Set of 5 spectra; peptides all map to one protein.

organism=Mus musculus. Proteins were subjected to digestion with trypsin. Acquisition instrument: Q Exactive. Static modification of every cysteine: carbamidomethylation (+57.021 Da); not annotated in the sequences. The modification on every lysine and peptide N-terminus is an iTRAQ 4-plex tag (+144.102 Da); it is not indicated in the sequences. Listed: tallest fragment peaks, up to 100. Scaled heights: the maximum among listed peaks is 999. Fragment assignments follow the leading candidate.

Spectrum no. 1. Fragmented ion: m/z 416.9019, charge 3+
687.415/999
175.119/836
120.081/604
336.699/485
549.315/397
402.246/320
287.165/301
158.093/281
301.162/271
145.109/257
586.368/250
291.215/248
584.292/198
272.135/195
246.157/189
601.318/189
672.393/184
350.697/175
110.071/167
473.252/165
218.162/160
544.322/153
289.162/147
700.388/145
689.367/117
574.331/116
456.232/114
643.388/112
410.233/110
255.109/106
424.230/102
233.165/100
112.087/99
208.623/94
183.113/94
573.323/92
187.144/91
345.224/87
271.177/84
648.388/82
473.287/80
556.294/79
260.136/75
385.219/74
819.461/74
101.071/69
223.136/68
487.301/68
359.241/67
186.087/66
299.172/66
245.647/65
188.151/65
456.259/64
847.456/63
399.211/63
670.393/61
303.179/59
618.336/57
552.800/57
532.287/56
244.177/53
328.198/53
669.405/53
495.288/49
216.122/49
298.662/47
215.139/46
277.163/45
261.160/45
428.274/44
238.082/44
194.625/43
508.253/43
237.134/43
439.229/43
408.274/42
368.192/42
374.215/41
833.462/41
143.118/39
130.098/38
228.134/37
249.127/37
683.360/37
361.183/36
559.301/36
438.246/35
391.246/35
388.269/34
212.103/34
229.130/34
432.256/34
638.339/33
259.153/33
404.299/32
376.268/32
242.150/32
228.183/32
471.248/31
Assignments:
101.071  imm Q
112.087  imm R-NH3
120.081  imm F
145.109  tag ion
158.093  y1-NH3
175.119  y1
186.087  int. GQ
208.623  b2 2+
228.134  int. QV
233.165  int. FL-CO
237.134  b3 2+
260.136  b1
261.160  int. FL
272.135  y2-NH3
289.162  y2
301.162  b4 2+
350.697  b5 2+
385.219  y3-NH3
399.211  b2-NH3
402.246  y3
424.230  b6 2+
456.232  b3-NH3
473.252  b3
495.288  y8 2+
532.287  y4-NH3
549.315  y4
573.323  a4
584.292  b4-NH3
601.318  b4
648.388  y5
672.393  a5
683.360  b5-NH3
700.388  b5
819.461  a6
833.462  y7
847.456  b6
Best match: DRGQVFLNR, 99%

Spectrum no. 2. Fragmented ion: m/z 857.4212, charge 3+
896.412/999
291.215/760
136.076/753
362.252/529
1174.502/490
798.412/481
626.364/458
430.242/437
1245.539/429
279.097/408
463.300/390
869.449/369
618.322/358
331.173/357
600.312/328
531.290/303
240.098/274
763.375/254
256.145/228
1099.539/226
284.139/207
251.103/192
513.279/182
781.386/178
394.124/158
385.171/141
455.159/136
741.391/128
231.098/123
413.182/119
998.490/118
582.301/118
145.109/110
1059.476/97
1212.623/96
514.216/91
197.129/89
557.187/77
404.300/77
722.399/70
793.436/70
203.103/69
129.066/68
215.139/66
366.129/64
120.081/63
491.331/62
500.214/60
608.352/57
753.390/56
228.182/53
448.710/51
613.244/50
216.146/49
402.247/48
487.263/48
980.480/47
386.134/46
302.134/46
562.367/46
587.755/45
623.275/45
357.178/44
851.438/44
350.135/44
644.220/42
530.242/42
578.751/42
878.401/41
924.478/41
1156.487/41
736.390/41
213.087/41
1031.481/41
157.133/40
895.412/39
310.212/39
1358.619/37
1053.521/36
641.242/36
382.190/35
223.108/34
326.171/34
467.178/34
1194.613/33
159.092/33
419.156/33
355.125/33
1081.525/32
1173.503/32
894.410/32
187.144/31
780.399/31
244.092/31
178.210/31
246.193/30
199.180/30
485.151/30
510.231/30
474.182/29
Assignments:
129.066  int. AG
136.076  imm Y
145.109  tag ion
187.144  int. LT-CO
197.129  int. LT-H2O
203.103  int. TE-CO
213.087  int. TE-H2O
215.139  int. LT
216.146  b1
223.108  int. SY-CO
231.098  int. TE
244.092  int. AGD
251.103  int. SY
279.097  int. YD
291.215  y1
302.134  int. TEA
331.173  b2
350.135  int. YDA
362.252  y2
366.129  int. SYD
394.124  int. DYD
402.247  a3
430.242  b3
463.300  y3
467.178  int. TSYD
513.279  b4-H2O
531.290  b4
557.187  int. YDYD
600.312  b5-H2O
608.352  y4-H2O
618.322  b5
626.364  y4
741.391  y5
753.390  a6
763.375  b6-H2O
780.399  y6-H2O
781.386  b6
798.412  y6
851.438  y7-H2O
869.449  y7
878.401  b7-H2O
896.412  b7
980.480  y8-H2O
998.490  y8
1031.481  a8
1059.476  b8
1081.525  y9-H2O
1099.539  y9
1156.487  b9-H2O
1174.502  b9
1194.613  y10-H2O
1212.623  y10
1245.539  b10
1358.619  b11
Best match: ADVTSYDYDAILTEAGDYTAK, 99%

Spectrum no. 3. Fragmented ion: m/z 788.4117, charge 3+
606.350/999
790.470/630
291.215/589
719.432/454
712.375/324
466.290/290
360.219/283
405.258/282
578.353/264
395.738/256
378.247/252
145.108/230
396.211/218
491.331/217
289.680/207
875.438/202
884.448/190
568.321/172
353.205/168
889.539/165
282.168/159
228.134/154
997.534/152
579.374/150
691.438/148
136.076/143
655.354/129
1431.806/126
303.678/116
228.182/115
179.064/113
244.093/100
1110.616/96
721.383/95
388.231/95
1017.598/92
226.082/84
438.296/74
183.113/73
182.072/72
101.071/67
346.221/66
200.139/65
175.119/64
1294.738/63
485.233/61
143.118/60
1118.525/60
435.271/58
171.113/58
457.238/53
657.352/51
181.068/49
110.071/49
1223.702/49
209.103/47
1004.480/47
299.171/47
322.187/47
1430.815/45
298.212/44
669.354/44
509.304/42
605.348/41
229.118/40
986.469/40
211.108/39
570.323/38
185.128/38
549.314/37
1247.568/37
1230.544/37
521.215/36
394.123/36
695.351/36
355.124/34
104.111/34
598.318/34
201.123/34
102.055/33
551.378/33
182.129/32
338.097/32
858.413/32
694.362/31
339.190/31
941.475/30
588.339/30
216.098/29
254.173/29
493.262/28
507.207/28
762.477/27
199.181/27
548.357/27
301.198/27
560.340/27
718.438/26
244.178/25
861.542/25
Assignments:
101.071  imm Q
102.055  imm E
110.071  imm H
136.076  imm Y
143.118  int. AV-CO
145.108  tag ion
171.113  int. AV
185.128  int. IA
200.139  int. VQ-CO
201.123  int. VE-CO
211.108  int. VE-H2O
216.098  int. EN-CO
226.082  int. EN-H2O
228.134  int. VQ
229.118  int. VE
244.093  int. EN
254.173  a1
282.168  b1
291.215  y1
298.212  int. IIA
299.171  int. AVQ
303.678  b5 2+
339.190  b2
360.219  b6 2+
388.231  y2-NH3
395.738  b7 2+
396.211  b3
405.258  y2
493.262  b4
509.304  b9 2+
568.321  y3
578.353  a5
588.339  b5-H2O
606.350  b5
655.354  y4
691.438  a6
694.362  y5-H2O
695.351  y5-NH3
712.375  y5
719.432  b6
762.477  a7
790.470  b7
858.413  y6-NH3
861.542  a8
875.438  y6
889.539  b8
986.469  y7-H2O
1004.480  y7
1017.598  b9
1118.525  y8
1230.544  y9-NH3
1247.568  y9
Best match: HGGPIIAVQVENEYGSYNK, 99%

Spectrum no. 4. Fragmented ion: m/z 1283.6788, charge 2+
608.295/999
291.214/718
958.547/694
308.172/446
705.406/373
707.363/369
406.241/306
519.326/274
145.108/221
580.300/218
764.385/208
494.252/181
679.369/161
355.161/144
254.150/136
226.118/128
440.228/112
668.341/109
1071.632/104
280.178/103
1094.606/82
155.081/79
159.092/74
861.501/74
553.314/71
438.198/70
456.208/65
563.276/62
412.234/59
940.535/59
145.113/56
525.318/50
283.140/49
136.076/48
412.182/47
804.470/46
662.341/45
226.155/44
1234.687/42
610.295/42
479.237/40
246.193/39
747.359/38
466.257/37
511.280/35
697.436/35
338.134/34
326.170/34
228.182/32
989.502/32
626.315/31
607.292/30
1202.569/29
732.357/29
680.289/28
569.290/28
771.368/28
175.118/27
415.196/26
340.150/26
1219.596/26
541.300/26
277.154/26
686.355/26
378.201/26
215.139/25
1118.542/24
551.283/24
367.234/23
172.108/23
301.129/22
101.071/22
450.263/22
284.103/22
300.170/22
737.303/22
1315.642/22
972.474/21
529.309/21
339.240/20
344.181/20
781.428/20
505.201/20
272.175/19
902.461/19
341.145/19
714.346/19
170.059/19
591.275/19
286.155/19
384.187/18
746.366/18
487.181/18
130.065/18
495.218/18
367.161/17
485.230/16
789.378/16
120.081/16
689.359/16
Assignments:
101.071  imm Q
136.076  imm Y
145.108  tag ion
155.081  int. GP
159.092  imm W
215.139  int. TL
226.118  int. PQ
254.150  int. VGP
272.175  int. WL-CO
277.154  int. LY
280.178  a1
283.140  int. GPQ
286.155  int. VW
291.214  y1
300.170  int. WL
301.129  int. WN
308.172  b1
326.170  int. ETL-H2O
344.181  int. ETL
355.161  int. PQE
367.234  int. LPGV
378.201  int. TLY
406.241  y2
412.182  int. GPQE
415.196  int. WLD
440.228  int. PGVW
456.208  int. PQET
466.257  a2
494.252  b2
519.326  y3
553.314  int. PGVWL
569.290  int. PQETL
580.300  a3
591.275  b3-NH3
608.295  b3
668.341  int. PGVWLD
679.369  a4
689.359  b4-H2O
705.406  y4
707.363  b4
732.357  int. PQETLY
746.366  b5-H2O
747.359  b5-NH3
764.385  b5
804.470  y5
861.501  y6
940.535  y7-H2O
958.547  y7
972.474  b7-NH3
989.502  b7
1071.632  y8
1118.542  b8
1202.569  b9-NH3
1219.596  b9
1234.687  y9
1315.642  b10-NH3
Best match: YWNVGPQETLYLPGVWLDK, 99%

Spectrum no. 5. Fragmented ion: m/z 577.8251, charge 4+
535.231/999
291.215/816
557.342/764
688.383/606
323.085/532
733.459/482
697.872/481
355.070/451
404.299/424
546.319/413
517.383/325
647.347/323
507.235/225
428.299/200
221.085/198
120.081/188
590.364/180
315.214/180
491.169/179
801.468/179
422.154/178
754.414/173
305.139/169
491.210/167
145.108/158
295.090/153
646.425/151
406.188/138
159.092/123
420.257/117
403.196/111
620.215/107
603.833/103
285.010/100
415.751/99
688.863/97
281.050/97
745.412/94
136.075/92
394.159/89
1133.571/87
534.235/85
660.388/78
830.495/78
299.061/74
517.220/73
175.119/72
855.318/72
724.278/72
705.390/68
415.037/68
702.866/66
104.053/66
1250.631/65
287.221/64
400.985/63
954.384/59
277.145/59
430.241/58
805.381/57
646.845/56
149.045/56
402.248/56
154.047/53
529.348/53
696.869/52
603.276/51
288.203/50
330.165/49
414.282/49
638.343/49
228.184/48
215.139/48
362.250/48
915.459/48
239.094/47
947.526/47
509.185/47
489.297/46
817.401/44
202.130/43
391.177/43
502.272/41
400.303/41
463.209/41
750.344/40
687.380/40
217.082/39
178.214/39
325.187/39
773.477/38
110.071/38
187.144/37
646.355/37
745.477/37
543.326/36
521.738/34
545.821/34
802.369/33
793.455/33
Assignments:
104.053  imm M
145.108  tag ion
202.130  b1
287.221  a2
291.215  y1
315.214  b2
400.303  a3
402.248  y2-H2O
420.257  y2
428.299  b3
489.297  y6 2+
502.272  int. DNK
529.348  a4
546.319  y7 2+
557.342  b4
590.364  y4
603.833  y8 2+
638.343  y9-H2O 2+
647.347  y9 2+
660.388  a5
687.380  y5-H2O
688.383  b5
688.863  y10-H2O 2+
697.872  y10 2+
705.390  y5
745.412  y11-H2O 2+
754.414  y11 2+
801.468  b6
Best match: GIIEMLLTSDNKDGLEK, 99%

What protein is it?
Beta-galactosidase-1-like protein 2 (Glb1l2, Q3UPY5).

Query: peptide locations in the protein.
HGGPIIAVQVENEYGSYNK (189-207), GIIEMLLTSDNKDGLEK (223-239), ADVTSYDYDAILTEAGDYTAK (337-357), DRGQVFLNR (449-457), YWNVGPQETLYLPGVWLDK (586-604).

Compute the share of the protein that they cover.
Residues covered: 85; residues in the protein: 636; coverage: 13%.